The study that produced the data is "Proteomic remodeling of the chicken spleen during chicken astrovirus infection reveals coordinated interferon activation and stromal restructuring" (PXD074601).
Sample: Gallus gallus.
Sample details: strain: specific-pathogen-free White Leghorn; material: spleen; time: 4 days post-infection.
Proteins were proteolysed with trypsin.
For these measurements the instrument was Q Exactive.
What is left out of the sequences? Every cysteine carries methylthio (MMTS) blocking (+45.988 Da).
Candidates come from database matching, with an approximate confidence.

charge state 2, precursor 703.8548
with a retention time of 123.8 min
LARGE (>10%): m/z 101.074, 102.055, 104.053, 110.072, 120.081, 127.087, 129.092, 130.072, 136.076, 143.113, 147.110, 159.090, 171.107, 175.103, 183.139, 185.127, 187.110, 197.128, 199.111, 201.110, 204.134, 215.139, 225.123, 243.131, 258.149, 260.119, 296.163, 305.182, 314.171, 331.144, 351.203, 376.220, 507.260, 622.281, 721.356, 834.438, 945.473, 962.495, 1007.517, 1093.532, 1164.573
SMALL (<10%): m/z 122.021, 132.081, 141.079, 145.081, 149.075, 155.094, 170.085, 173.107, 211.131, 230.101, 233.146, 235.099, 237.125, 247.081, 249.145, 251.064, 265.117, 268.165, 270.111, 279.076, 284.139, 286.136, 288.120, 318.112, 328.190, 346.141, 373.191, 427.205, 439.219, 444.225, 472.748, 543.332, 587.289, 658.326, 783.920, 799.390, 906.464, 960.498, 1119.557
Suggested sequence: EIAMQIVDMATGK
Confidence in the match: 0.99
Elemental formula: C59H103N15O20S2; Share of listed intensity explained: 55%; Bonds covered: 11 of 12; Taxon: Gallus gallus; Measured neutral mass: 1405.695 Da
Ions assigned:
  147.11 y1 +K
  204.13 y2 +G
  305.18 y3 +T
  376.22 y4 +A
  507.26 y5 +M
  622.28 y6 +D
  721.36 y7 +V
  834.44 y8 +I
  962.50 y9 +Q
  1093.53 y10 +M
  1164.57 y11 +A
  243.13 b2 +EI
  314.17 b3 +A
  187.11 y2-NH3
  945.47 y9-NH3
  472.75 y9-H2O++
  225.12 b2-H2O
  296.16 b3-H2O
  427.21 b4-H2O
  102.06 a1
  215.14 a2
  185.13 internal-IA
  318.11 internal-DMA
  331.14 internal-AMQ
  346.14 internal-VDM
  373.19 internal-MQI
  444.23 internal-IAMQ
  104.05 immonium M